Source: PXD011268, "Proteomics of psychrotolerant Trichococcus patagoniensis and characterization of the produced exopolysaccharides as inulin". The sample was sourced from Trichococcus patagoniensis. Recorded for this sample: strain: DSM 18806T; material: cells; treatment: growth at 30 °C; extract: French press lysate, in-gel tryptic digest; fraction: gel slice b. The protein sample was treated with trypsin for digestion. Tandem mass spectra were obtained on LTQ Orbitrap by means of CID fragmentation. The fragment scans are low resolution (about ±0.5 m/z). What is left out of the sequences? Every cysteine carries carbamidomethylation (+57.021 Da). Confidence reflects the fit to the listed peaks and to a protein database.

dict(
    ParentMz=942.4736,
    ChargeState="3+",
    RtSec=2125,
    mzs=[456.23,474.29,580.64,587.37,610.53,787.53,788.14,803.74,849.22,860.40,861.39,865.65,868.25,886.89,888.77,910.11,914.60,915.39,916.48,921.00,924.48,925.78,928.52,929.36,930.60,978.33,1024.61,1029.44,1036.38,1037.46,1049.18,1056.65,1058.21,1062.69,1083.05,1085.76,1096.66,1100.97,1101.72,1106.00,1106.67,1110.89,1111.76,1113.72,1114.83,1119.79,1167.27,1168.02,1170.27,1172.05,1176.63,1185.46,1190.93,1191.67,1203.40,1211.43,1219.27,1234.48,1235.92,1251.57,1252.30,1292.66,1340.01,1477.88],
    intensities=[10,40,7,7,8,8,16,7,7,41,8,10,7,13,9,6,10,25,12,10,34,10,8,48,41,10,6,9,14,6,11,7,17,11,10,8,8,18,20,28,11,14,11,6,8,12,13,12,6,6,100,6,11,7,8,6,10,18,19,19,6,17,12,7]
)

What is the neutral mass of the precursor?
Taking the proton mass 1.00728 off the m/z and then multiplying by 3 gives 2824.399 Da.

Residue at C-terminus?
Lysine (K).

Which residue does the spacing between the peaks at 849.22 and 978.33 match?
The interval measures 129.11 and matches glutamate (E), residue mass 129.04.

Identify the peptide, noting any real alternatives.
* QLLQDLGREPTPEEIGAEM[+15.9949]DLPTEK [99%]

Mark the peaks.
1176.63,b_21++
860.40,b_15++
474.29,y_4+
924.48,b_8+ or b_17++
1251.57,b_11+
1235.92,y_22++
1058.21,y_19++
1292.66,y_23++
788.14,y_14++
886.89,y_16++
1340.01,b_24++ or y_24-H2O++
1106.67,y_10+
1049.18,y_19-H2O++ or y_9+
1062.69,b_19++
978.33,y_8+
456.23,y_4-H2O+
1029.44,y_18++
888.77,b_16++
610.53,y_11++
1114.83,y_20++
587.37,y_5+
849.22,y_7+
1172.05,y_21++

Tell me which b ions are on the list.
b11, b15, b16, b19 and b21.

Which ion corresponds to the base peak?
The ion b_21++ accounts for m/z 1176.63: the first 21 residues (QLLQDLGREPTPEEIGAEMDL), charge 2+.